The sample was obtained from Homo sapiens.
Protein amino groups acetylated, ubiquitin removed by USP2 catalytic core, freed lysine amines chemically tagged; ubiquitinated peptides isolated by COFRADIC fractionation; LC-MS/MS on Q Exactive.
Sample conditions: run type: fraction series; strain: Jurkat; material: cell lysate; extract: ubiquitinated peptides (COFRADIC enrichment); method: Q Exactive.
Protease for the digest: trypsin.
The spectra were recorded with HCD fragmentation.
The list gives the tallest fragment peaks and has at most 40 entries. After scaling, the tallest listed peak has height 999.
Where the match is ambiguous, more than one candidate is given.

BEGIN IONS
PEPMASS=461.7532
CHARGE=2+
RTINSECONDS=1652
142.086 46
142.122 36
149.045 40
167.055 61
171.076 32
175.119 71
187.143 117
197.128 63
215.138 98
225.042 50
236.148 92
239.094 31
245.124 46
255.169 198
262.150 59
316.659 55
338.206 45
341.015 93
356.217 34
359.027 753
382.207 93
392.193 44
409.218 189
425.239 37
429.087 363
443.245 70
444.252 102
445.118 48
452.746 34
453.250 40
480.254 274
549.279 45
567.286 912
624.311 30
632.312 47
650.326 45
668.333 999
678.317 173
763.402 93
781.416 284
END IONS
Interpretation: (ac)-VLTSAFSR - 0.99
Modifications: acetylation on the N-terminus
Error: -0.1 ppm
Matched intensity: 66%
Bond coverage: 7 of 7
Taxon: Homo sapiens
Observed mass: 921.492 Da
Fragment matches:
142.086	b1
175.119	y1
187.143	internal LT-CO
197.128	internal LT-H2O
215.138	internal LT
245.124	y2-NH3
255.169	b2
262.150	y2
338.206	b3-H2O
356.217	b3
382.207	y7-H2O++
392.193	y3-NH3
409.218	y3
425.239	b4-H2O
443.245	b4
452.746	parent-H2O++
480.254	y4
549.279	y5-H2O
567.286	y5
650.326	y6-H2O
668.333	y6
763.402	y7-H2O
781.416	y7